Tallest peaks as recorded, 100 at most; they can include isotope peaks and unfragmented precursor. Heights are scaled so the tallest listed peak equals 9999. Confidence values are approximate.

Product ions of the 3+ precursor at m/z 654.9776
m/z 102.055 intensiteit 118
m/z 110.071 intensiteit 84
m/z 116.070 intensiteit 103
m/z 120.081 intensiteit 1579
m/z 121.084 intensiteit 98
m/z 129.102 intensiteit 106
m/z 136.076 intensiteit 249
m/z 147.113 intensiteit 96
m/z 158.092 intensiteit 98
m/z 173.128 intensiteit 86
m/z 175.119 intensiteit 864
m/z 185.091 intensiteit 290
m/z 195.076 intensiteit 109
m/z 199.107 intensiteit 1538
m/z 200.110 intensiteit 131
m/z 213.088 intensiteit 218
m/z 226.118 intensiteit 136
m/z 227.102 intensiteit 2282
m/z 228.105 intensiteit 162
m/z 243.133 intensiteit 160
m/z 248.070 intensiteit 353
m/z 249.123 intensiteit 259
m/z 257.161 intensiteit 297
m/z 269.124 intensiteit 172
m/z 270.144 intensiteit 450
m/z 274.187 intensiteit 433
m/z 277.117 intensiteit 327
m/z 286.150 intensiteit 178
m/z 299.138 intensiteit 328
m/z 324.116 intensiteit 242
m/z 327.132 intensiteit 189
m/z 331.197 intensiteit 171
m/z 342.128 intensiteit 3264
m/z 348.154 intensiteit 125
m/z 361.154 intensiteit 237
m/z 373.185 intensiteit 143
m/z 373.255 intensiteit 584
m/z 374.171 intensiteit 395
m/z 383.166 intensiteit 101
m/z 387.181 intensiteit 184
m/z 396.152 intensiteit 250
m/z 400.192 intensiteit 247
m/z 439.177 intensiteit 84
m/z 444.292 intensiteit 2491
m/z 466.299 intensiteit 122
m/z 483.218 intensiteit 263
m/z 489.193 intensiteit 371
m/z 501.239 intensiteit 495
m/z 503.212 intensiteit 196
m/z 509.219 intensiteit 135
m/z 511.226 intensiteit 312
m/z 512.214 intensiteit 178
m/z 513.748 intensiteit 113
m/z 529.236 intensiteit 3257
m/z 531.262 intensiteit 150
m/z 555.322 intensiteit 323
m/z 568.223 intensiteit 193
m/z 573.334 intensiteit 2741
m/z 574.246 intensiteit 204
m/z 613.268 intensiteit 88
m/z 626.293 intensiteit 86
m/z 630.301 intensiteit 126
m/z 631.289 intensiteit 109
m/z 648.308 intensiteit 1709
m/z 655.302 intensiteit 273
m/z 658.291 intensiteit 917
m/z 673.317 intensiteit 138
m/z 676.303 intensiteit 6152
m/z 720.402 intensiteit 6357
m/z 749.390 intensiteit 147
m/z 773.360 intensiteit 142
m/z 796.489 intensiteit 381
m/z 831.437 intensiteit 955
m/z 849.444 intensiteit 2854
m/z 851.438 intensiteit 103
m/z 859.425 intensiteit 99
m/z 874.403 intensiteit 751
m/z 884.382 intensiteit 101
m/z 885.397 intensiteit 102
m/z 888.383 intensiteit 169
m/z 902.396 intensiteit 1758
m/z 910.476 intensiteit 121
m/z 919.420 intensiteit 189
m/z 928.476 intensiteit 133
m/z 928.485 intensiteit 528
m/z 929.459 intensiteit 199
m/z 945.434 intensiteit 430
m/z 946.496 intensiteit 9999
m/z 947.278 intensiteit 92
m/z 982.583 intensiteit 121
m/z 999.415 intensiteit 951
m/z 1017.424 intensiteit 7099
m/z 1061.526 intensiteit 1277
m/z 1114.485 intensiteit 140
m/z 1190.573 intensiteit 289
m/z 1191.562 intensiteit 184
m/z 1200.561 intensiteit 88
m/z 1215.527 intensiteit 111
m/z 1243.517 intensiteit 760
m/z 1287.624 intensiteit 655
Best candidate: ERNEFPEDPEFEAVVR
Assignment confidence: near certain, 99%
Modified residues: none | Molecular formula: C86H127N23O30 | Mass error: -0.5 ppm | Backbone bonds with an ion: 14 of 15
Identified fragments: 102.055 = a1+ | 120.081 = imm(F) | 121.084 = imm(F) isotope | 158.092 = y1-NH3+ | 175.119 = y1+ | 185.091 = internal DP-CO | 199.107 = internal PE-CO | 200.110 = internal PE-CO isotope | 213.088 = internal DP | 227.102 = internal PE | 228.105 = internal PE isotope | 249.123 = internal EF-CO | 257.161 = y2-NH3+ | 269.124 = b2-NH3+ | 274.187 = y2+ | 277.117 = internal EF | 286.150 = b2+ | 324.116 = internal PED-H2O | 342.128 = internal PED | 348.154 = internal FEA | 373.255 = y3+ | 374.171 = internal EFP | 383.166 = b3-NH3+ | 387.181 = b6++ | 400.192 = b3+ | 444.292 = y4+ | 489.193 = internal FPED | 501.239 = a4+ | 503.212 = internal EFPE | 509.219 = b8++ | 511.226 = b4-H2O+ | 512.214 = b4-NH3+ | 529.236 = b4+ | 531.262 = y9++ | 555.322 = y5-H2O+ | 568.223 = internal PEDPE | 573.334 = y5+ | 574.246 = internal PEFEA | 648.308 = a5+ | 658.291 = b5-H2O+ | 673.317 = internal PEFEAV | 676.303 = b5+ | 720.402 = y6+ | 773.360 = b6+ | 831.437 = y7-H2O+ | 849.444 = y7+ | 874.403 = a7+ | 884.382 = b7-H2O+ | 902.396 = b7+ | 928.485 = y8-H2O+ | 946.496 = y8+ | 999.415 = b8-H2O+ | 1017.424 = b8+ | 1061.526 = y9+ | 1114.485 = b9+ | 1190.573 = y10+ | 1215.527 = a10+ | 1243.517 = b10+ | 1287.624 = y11+

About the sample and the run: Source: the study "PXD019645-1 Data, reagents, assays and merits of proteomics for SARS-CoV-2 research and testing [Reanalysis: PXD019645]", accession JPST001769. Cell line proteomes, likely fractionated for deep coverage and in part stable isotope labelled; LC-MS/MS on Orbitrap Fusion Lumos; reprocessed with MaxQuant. Enzyme: trypsin. MS used: Orbitrap Fusion Lumos.